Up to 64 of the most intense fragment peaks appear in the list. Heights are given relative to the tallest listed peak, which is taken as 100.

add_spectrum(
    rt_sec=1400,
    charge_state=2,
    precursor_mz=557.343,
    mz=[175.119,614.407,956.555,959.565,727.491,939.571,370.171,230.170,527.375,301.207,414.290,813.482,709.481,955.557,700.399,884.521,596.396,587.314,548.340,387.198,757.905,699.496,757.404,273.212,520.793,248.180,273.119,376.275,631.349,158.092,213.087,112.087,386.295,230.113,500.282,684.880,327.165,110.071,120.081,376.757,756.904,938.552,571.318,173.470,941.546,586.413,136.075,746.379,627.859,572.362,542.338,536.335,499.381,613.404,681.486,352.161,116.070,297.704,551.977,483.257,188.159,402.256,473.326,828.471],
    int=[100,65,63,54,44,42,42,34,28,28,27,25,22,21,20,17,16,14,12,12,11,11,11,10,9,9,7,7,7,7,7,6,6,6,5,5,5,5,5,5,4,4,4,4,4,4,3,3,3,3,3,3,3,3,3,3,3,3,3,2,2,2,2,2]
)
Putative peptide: [TMT6plex]-ALLSLPDR - 99%
Molecular formula: C47[13C]4H89N12[15N]O14; Theoretical neutral mass: 1112.6756 Da; Share of listed intensity explained: 66%; Bond coverage: 6 of 7; Protein match: DNA mismatch repair protein HSM3 N-terminal domain-containing protein (CTHT_0032000, G0S4X4); Location: 349-356; Organism: Chaetomium thermophilum; Observed mass: 1112.671 Da; Order not shown by the fragments: P6-D7
Marked peaks: 112.087 imm(R-NH3), 158.092 y1-NH3, 175.119 y1, 213.087 int PD, 230.170 intact tag, 273.119 y2-NH3, 273.212 a1, 301.207 b1, 370.171 y3-NH3, 386.295 a2, 387.198 y3, 414.290 b2, 483.257 y4-NH3, 499.381 a3, 500.282 y4, 527.375 b3, 548.340 p-H2O++, 586.413 a4, 587.314 y5, 596.396 b4-H2O, 614.407 b4, 699.496 a5, 700.399 y6, 709.481 b5-H2O, 727.491 b5, 813.482 y7, 939.571 b7

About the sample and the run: The sample was obtained from Thermochaetoides thermophila. Sample details: strain: CGMCC 3.17990; material: mycelium; medium: CCM medium; time: 3 days growth; temperature: 30, 50 and 55 °C mixed in one TMT set; fraction: 16. Protein cleavage by trypsin. Data were collected with HCD fragmentation on Q Exactive Plus.